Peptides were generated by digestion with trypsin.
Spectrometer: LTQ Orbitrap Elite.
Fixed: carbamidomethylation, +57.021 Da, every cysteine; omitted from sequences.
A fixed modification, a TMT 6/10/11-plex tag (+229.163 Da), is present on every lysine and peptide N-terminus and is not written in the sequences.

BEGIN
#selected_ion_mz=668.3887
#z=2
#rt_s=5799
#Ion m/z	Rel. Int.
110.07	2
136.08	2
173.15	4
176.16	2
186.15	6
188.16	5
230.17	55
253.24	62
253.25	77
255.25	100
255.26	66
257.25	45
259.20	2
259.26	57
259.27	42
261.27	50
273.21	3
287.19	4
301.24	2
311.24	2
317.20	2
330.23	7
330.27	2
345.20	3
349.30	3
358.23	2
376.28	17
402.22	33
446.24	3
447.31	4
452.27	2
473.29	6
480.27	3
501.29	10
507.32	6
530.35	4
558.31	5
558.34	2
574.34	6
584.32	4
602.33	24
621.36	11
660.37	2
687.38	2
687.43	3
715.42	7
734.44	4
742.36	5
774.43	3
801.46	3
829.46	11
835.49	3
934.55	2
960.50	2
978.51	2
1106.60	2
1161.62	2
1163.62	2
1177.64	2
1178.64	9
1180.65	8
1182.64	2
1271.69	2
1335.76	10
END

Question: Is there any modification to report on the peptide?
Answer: No, none.

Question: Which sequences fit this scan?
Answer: GDVTINMK
Certainty: 0.99

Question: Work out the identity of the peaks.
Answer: 230.17 -> cleaved tag, 402.22 -> b2, 602.33 -> b4, 376.28 -> y1, 621.36 -> y3, 829.46 -> b6, 501.29 -> b3, 1335.76 -> p, 715.42 -> b5, 473.29 -> a3, 507.32 -> y2, 574.34 -> a4, 287.19 -> b1, 734.44 -> y4, 584.32 -> b4-H2O, 835.49 -> y5, 801.46 -> a6, 960.50 -> b7, 259.20 -> a1

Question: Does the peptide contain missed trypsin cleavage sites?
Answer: Zero.

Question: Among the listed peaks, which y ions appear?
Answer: y1, y2, y3, y4 and y5.

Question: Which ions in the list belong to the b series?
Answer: b1, b2, b3, b4, b5, b6 and b7.